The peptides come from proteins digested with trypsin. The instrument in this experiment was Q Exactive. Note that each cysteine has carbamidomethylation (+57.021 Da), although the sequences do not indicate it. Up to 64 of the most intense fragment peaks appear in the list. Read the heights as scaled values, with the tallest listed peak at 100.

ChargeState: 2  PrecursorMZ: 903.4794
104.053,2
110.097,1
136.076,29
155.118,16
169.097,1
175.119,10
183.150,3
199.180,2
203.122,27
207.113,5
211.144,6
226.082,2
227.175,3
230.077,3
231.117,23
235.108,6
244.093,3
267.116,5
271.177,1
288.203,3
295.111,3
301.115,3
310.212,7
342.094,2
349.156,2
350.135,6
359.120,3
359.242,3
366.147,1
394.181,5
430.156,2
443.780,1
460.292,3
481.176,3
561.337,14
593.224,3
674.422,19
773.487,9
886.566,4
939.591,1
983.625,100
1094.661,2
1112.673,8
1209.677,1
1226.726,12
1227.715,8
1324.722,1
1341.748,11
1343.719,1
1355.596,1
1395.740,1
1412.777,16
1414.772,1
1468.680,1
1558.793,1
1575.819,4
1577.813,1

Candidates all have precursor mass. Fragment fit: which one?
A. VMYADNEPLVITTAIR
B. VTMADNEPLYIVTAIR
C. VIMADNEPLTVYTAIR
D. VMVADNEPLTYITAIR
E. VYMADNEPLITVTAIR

Answer: A (VMYADNEPLVITTAIR).

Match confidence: 99%
Assignments: 104.053 Imm-M; 136.076 Imm-Y; 175.119 y1; 183.150 int(PL-CO); 203.122 a2; 207.113 int(YA-CO); 211.144 int(PL); 226.082 int(NE-H2O); 230.077 int(DN); 231.117 b2; 235.108 int(YA); 244.093 int(NE); 267.116 int(MY-CO); 271.177 y2-NH3; 288.203 y2; 295.111 int(MY); 301.115 int(ADN); 310.212 int(PLV); 350.135 int(YAD); 359.120 int(DNE); 359.242 y3; 366.147 int(MYA); 394.181 b3; 430.156 int(ADNE); 460.292 y4; 481.176 int(MYAD); 561.337 y5; 674.422 y6; 773.487 y7; 886.566 y8; 983.625 y9; 1094.661 y10-H2O; 1112.673 y10; 1209.677 y11-NH3; 1226.726 y11; 1324.722 y12-NH3; 1341.748 y12; 1395.740 y13-NH3; 1412.777 y13; 1558.793 y14-NH3; 1575.819 y14